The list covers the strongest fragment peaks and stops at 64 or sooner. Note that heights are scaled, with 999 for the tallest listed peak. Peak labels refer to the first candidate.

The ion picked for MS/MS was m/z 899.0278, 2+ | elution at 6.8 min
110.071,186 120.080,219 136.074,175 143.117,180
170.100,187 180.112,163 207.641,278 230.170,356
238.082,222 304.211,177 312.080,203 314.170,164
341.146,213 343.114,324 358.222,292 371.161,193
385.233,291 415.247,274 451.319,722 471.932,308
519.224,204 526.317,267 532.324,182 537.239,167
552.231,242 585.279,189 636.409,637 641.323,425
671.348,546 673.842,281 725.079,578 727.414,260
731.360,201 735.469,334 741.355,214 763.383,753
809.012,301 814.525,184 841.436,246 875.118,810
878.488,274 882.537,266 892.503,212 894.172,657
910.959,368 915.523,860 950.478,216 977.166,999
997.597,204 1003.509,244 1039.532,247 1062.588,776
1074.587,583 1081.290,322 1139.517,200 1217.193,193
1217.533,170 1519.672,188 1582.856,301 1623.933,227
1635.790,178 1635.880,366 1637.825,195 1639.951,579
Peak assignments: 915.523 (b7), 1062.588 (b8), 451.319 (y1), 735.469 (y4), 882.537 (y5), 120.080 (imm(F))
Top hit: [TMTpro]-GPGLSQAFVGQK[TMTpro]
ID confidence: probable
PTMs: a TMTpro tag on the N-terminus and a TMTpro tag on K12
Elemental formula: C69[13C]14H135N17[15N]4O22
Theoretical neutral mass: 1796.0442 Da
Precursor error: -1.7 ppm
Intensity explained: 15%
Bond coverage: 3 of 11
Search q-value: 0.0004
Protein: Filamin-C (FLNC, Q14315)
Location: 2642-2653
Neutral mass: 1796.041 Da
Residues whose order the peaks leave open: G1-A7, V9-Q11

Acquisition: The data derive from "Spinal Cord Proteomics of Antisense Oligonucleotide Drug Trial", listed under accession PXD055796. The sample was obtained from Homo sapiens. The protease here was trypsin. Setup: Orbitrap Astral, HCD.